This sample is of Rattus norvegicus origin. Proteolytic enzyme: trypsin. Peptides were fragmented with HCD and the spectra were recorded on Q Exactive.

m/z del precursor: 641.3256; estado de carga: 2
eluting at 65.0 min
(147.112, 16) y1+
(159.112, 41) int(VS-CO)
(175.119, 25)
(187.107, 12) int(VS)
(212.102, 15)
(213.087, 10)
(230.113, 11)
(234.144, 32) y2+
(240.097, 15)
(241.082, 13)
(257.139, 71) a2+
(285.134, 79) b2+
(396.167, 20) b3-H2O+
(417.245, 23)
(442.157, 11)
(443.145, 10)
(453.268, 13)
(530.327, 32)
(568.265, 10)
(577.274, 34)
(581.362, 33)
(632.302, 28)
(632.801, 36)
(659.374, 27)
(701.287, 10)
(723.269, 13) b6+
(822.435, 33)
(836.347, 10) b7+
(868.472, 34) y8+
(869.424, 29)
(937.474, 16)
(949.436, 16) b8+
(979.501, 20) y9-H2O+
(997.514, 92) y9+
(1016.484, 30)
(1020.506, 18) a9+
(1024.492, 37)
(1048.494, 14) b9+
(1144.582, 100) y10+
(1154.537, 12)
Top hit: HFEATDILVSK plus a sodium ion in place of a proton (+21.982 Da), site not determined
Confidence: 0.90
Precursor neutral mass: 1280.637 Da